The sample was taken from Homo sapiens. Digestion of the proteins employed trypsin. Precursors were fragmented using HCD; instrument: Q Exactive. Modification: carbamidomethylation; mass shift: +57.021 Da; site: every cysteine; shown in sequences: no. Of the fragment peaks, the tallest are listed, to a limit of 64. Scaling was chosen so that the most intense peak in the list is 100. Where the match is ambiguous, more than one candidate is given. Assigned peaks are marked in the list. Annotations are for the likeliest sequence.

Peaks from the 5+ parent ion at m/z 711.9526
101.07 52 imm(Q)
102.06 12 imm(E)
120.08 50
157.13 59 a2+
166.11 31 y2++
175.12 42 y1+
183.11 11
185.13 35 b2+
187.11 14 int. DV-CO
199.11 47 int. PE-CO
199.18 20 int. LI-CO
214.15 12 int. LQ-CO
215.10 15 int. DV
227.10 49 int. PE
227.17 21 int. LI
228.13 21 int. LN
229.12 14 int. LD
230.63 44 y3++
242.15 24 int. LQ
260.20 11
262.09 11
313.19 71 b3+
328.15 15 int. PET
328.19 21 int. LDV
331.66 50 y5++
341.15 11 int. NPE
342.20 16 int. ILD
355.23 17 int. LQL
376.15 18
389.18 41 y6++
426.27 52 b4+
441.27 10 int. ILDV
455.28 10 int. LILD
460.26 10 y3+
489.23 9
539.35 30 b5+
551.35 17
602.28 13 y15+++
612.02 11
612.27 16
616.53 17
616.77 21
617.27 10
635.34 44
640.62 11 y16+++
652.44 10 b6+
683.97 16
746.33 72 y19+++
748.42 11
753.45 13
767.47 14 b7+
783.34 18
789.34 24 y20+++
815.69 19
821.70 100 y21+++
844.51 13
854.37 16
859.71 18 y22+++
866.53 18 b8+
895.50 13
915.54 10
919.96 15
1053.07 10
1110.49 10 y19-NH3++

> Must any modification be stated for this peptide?
No modifications to list.

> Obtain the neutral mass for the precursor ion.
First m/z − 1.00728, then × 5: 3554.727 Da.

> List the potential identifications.
#1 ALQLILDVLNPETSEDENDRVVVTDDSDERR (confidence 99%)

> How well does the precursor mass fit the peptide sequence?
Error -2.0 ppm vs. calculated m/z 711.9540.